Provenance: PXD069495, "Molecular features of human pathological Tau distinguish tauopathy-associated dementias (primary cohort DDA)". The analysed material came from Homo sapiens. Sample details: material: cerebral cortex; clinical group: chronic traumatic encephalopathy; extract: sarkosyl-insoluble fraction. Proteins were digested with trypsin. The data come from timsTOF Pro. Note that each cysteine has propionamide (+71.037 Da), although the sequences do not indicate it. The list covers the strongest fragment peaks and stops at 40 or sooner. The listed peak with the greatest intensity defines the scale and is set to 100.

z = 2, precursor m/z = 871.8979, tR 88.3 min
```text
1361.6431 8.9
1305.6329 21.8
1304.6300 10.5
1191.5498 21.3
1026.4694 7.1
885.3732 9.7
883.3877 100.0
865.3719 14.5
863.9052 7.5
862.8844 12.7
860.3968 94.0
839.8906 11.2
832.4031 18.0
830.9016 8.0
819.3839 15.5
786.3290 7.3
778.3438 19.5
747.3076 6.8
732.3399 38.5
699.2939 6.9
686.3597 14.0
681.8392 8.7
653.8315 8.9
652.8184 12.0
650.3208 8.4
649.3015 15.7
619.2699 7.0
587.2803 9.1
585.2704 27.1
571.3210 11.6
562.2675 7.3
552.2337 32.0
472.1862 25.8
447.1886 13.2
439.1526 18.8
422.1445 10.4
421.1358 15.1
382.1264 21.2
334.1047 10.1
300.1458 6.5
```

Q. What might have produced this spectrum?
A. CPEALFQPSFLGM(ox)ES
Certainty: confident, 99%

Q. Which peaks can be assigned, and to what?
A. y8 = 883.3877, b7 = 860.3968, b6 = 732.3399, y5 = 552.2337, b5 = 585.2704, b4 = 472.1862, b10 = 1191.5498, y3 = 382.1264, y4 = 439.1526, a7 = 832.4031, internal PSFLGM(ox) = 649.3015, y8-CH4SO = 819.3839, y4-H2O = 421.1358, y8-H2O = 865.3719, internal LGM(ox)E = 447.1886, precursor-H2O 2+ = 862.8844, precursor-CH4SO 2+ = 839.8906, b11 = 1304.6300, internal GM(ox)E = 334.1047, b12 = 1361.6431, y7 = 786.3290, b9-H2O = 1026.4694, y6 = 699.2939

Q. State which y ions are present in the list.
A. y3, y4, y5, y6, y7 and y8.

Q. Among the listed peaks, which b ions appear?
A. b4, b5, b6, b7, b10, b11 and b12.